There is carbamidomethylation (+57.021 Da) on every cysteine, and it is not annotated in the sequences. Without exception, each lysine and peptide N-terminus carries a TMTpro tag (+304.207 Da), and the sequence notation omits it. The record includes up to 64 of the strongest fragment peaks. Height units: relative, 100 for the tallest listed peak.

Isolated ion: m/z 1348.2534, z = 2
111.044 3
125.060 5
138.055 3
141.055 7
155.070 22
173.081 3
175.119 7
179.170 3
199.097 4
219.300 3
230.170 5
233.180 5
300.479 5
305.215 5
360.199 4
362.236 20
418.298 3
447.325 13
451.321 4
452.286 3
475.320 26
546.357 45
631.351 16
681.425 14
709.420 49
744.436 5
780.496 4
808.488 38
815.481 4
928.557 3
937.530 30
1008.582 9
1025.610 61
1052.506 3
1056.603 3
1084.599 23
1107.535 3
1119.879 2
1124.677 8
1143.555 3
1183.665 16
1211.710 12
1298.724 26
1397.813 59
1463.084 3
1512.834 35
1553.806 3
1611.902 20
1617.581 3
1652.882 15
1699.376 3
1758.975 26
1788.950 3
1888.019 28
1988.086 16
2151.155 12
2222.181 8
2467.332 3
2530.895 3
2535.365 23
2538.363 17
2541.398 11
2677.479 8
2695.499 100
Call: GIAYVEFVDVSSVPLAIGLTGQR (0.99)
PTMs: only the fixed ones
Calculated mass: 2694.4917 Da
Share of listed intensity explained: 69%
Source protein: RNA-binding protein 39 (RBM39, A0A9F2WEC2)
Observed mass: 2694.492 Da
Assignments: [(175.119, "y1"), (305.215, "tag ion"), (360.199, "y3"), (362.236, "b1"), (447.325, "a2"), (452.286, "internal PLAIG"), (475.320, "b2"), (546.357, "b3"), (631.351, "y6"), (681.425, "a4"), (709.420, "b4"), (744.436, "y7"), (780.496, "a5"), (808.488, "b5"), (815.481, "y8"), (928.557, "y9"), (937.530, "b6"), (1008.582, "y10-NH3"), (1025.610, "y10"), (1056.603, "a7"), (1084.599, "b7"), (1124.677, "y11"), (1183.665, "b8"), (1211.710, "y12"), (1512.834, "y15"), (1553.806, "b12-H2O"), (1611.902, "y16"), (1652.882, "b13-H2O"), (1758.975, "y17"), (1888.019, "y18"), (2695.499, "precursor")]

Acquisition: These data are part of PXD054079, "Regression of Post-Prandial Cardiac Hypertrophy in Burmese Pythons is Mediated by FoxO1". Source species: Python bivittatus. The sample: material: heart ventricle tissue; mixed: pooled feeding timepoints (TMT multiplex). The protease used was trypsin. Instrument: Q Exactive HF-X. Where isotope peaks gave a fragment's charge, it was converted to its singly charged m/z.